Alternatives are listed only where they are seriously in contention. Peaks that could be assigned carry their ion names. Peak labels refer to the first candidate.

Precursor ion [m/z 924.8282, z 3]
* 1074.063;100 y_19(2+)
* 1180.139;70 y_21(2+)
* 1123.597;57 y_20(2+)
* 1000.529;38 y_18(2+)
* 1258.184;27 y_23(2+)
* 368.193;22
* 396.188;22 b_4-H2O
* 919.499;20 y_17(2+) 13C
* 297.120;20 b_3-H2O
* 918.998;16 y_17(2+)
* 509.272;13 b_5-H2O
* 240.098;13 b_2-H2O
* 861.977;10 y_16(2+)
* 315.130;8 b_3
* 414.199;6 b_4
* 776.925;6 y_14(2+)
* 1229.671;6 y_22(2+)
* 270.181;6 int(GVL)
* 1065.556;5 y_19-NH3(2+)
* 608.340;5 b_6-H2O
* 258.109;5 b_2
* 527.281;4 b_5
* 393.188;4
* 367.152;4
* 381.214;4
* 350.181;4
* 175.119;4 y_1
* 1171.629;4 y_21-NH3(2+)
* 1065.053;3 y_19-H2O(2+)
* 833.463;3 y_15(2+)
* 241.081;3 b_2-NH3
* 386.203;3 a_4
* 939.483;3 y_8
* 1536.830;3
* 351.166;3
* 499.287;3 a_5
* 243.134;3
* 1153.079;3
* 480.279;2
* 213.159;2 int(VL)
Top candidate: EQGVLVFYNGLSASVLRQLTYSTAR
Chance of being right: 0.99
Close rivals: n/a
Modifications: none | Share of listed intensity explained: 90% | Bond coverage: 12 of 24 | Organism: Drosophila melanogaster | Residues whose order the peaks leave open: E1-Q2, S12-R17, Q18-A24

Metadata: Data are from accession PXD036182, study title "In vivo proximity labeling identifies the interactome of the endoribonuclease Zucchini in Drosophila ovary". The sample analysed here came from Drosophila melanogaster. The sample: material: ovary; extract: streptavidin-enriched biotinylated peptides. For digestion, trypsin was used. Fragmentation by HCD; spectra measured on Orbitrap Eclipse.